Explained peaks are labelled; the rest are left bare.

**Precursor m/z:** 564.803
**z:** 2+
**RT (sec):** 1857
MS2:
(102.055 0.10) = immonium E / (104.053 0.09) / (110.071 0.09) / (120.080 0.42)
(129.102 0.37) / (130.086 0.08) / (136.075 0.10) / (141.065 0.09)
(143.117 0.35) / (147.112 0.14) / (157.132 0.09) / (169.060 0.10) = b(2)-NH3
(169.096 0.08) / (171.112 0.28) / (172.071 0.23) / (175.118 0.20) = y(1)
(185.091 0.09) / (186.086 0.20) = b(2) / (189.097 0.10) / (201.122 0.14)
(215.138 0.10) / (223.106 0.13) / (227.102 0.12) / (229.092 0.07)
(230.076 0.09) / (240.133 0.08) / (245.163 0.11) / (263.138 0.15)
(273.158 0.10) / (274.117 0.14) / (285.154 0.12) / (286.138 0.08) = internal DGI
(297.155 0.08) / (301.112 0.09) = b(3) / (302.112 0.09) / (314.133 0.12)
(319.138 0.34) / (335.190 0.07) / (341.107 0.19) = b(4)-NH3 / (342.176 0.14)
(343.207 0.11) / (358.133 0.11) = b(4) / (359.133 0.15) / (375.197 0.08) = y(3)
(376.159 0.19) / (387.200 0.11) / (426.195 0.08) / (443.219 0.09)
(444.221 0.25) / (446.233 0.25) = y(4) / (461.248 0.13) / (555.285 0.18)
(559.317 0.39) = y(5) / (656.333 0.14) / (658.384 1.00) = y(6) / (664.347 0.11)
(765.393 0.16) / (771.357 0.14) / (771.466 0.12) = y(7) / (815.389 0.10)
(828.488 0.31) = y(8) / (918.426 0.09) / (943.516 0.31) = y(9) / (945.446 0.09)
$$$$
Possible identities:
1) ANDGIVLAAER (99%)
PTMs: none | Theoretical neutral mass: 1127.5935 Da | Matched intensity: 34% | Backbone bonds with an ion: 8 of 10 | From protein: Proteasome subunit alpha type (LOC116295882, A0A6P8HWG9) | Location: 39-49 | Stretches of unproven order: A1-N2, A9-E10

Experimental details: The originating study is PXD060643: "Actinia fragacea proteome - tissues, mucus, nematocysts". The sample comes from Actinia fragacea. The sample: extract: SDT buffer protein extract, trypsin digest. Protease: trypsin. Instrument: Q Exactive HF, HCD.